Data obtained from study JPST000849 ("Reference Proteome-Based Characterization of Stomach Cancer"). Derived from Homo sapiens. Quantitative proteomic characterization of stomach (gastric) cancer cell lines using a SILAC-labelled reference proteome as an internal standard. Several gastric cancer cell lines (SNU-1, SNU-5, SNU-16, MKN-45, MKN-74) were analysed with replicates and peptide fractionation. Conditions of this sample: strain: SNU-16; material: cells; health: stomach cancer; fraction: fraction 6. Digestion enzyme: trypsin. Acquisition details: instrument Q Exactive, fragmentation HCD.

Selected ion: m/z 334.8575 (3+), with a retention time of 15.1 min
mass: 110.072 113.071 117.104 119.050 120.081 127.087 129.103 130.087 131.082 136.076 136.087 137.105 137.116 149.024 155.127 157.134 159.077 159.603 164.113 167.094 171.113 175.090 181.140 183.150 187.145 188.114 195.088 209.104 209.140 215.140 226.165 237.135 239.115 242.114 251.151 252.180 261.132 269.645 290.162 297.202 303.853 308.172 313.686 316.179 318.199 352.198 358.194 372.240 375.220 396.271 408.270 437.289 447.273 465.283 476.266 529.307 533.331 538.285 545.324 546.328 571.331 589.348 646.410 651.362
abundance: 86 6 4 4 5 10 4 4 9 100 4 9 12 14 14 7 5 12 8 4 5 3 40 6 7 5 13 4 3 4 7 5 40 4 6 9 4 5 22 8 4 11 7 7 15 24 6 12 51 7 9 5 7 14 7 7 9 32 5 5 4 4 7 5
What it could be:
  HTLLYGHR(+6.02): almost certain
Monoisotopic mass: 1001.5502 Da; Matched intensity: 61%; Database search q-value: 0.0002; Protein's organism: Homo sapiens; Precursor neutral mass: 1001.551 Da; Order not fixed by the main ion series: H1-T2
Matched peaks: Imm-H (110.072), Imm-Y (136.076), y2++ (159.603), y1-NH3 (164.113), internal GH-CO (167.094), y1 (181.140), internal TL-CO (187.145), y3++ (188.114), internal GH (195.088), internal TL (215.140), b2 (239.115), y4-NH3++ (261.132), y4++ (269.645), y2 (318.199), b3 (352.198), y3-NH3 (358.194), y3 (375.220), a4 (437.289), b4-H2O (447.273), b4 (465.283), y4 (538.285)